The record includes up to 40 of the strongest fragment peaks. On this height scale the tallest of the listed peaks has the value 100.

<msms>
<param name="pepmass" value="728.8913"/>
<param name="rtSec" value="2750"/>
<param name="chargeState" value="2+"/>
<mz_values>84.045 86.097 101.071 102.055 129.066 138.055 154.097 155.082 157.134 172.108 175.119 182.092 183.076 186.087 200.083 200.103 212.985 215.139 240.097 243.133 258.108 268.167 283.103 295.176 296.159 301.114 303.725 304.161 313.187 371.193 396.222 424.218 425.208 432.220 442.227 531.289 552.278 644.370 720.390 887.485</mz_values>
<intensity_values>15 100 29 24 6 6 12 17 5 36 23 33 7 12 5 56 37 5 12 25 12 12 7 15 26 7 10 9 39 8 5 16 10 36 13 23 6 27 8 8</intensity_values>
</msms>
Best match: QALEQGSVLVQER [high]
Modifications: none | Calculated monoisotopic mass: 1455.7682 Da | Precursor error: -0.1 ppm | Share of listed intensity explained: 82% | Bonds covered: 9 of 12 | Taxon: Fructobacillus tropaeoli | Precursor neutral mass: 1455.768 Da
Peak labels:
mz,ion
84.05,E-H2O immonium
86.10,L/I immonium
101.07,a1
102.06,E immonium
172.11,a2
175.12,y1
182.09,b2-H2O
183.08,b2-NH3
186.09,internal-QG
200.10,b2
215.14,internal-LE-CO
240.10,internal-EQ-H2O
243.13,internal-LE
258.11,internal-EQ
295.18,b3-H2O
296.16,b3-NH3
304.16,y2
313.19,b3
371.19,internal-LEQ
424.22,b4-H2O
425.21,b4-NH3
432.22,y3
442.23,b4
531.29,y4
552.28,b5-H2O
644.37,y5
887.49,y8

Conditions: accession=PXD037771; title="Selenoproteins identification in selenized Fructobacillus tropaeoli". The specimen is from Fructobacillus tropaeoli. Recorded for this sample: strain: CRL 2034; material: cell-free extract; medium: MRSf; time: 24 h growth; extract: size-exclusion chromatography selenium peak fraction, trypsin digest. Proteins were proteolysed with trypsin. Instrument: Q Exactive HF, HCD.